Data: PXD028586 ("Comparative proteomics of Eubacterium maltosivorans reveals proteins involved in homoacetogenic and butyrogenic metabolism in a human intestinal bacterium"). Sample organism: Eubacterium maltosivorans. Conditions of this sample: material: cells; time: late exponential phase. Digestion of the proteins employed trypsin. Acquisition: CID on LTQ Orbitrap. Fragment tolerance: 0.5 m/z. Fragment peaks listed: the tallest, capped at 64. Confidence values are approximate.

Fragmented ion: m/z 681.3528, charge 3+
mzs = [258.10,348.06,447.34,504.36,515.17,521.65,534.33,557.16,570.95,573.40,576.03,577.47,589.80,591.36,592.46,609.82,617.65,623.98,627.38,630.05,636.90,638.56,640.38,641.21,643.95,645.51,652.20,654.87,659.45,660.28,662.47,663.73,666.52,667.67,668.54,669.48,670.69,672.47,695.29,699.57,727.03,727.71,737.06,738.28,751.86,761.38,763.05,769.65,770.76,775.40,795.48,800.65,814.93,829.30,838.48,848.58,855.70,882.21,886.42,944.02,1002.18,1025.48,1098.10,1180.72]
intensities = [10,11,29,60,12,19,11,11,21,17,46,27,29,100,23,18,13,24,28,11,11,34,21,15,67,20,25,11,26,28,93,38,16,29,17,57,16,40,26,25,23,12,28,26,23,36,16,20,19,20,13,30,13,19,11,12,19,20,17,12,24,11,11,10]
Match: EALEQGKKYFSVASGGGTGR
Est. probability: 99%
Lower-ranked matches: none found
Modified residues: none
Calculated mass: 2041.0229 Da
Error: +6.7 ppm
Intensity explained: 33%
Backbone bonds with an ion: 10 of 19
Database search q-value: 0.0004
Precursor neutral mass: 2041.037 Da
Stretches of unproven order: A2-E4, Q5-K7, K8-F10, T18-R20
Fragment assignments: 447.34 (y5), 504.36 (y6), 591.36 (y7), 662.47 (y8), 761.38 (y9), 848.58 (y10), 643.95 (y13(2+)), 800.65 (y16(2+)), 638.56 (y19(3+)), 855.70 (b17(2+)), 573.40 (y7-H2O), 592.46 (y7 isotope)